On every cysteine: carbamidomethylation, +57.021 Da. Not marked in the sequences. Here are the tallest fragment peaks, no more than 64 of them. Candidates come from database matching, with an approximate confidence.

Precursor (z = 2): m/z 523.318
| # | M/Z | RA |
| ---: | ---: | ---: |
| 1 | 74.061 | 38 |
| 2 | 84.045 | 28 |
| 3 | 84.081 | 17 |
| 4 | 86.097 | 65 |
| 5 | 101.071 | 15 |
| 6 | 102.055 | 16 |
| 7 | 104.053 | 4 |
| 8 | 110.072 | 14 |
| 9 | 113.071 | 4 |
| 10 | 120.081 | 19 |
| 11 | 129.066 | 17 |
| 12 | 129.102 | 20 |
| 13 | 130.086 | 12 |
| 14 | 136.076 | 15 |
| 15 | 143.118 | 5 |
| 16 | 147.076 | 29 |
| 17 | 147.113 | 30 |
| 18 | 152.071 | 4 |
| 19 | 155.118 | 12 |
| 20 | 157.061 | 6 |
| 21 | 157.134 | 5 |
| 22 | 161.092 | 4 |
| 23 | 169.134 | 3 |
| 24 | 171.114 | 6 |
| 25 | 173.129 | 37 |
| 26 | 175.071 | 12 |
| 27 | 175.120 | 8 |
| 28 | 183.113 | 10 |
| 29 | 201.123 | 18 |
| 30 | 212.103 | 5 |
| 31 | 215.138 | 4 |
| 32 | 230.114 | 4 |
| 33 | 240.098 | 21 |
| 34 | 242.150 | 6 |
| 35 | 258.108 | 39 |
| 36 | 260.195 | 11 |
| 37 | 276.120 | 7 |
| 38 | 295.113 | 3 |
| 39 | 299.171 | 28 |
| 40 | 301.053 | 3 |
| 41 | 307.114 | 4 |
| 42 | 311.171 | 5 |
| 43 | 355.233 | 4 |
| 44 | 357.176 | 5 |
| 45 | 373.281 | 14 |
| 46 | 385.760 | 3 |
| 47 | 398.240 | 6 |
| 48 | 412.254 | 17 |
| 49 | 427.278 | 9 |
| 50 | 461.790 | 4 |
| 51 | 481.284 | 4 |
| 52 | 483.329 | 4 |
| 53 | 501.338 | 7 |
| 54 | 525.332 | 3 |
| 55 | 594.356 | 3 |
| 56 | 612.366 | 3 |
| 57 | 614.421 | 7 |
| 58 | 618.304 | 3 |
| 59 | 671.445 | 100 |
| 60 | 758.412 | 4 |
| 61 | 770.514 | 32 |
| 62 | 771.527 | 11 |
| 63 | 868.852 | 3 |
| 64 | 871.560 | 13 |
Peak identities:
147.113 y1 +K
260.195 y2 +L
373.281 y3 +I
501.338 y4 +Q
614.421 y5 +L
671.445 y6 +G
770.514 y7 +V
385.760 y7 2+
871.560 y8 +T
175.071 b2 +SS
276.120 b3 +T
129.102 y1-H2O
130.086 y1-NH3
483.329 y4-H2O
427.278 y8-H2O 2+
157.061 b2-H2O
258.108 b3-H2O
357.176 b4-H2O
147.076 a2
143.118 int. GL-CO
171.114 int. GL
173.129 int. TV-CO
183.113 int. TV-H2O
201.123 int. TV
242.150 int. LQ
299.171 int. GLQ
355.233 int. LQI
398.240 int. VGLQ
412.254 int. GLQI
74.061 immonium T
84.045 immonium Q-NH3
84.081 immonium K-NH3
86.097 immonium L/I
101.071 immonium Q
Ranked matches:
#1 SSTVGLQILK (99%)
Formula: C46H84N12O15; Monoisotopic mass: 1044.6179 Da; Intensity explained: 76%; Bond coverage: 8 of 9; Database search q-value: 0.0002; From protein: Imidazole glycerol phosphate synthase subunit HisH (hisH, B0MA10); Position in protein: 187-196; Protein's organism: Anaerostipes caccae

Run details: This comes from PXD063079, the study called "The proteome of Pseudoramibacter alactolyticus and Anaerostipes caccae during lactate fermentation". The study's record names Anaerostipes caccae and Pseudoramibacter alactolyticus. Conditions of this sample: material: cells; time: mid-exponential phase. The digestion used trypsin. The mass spectrometer used was Q Exactive, with HCD as the fragmentation method.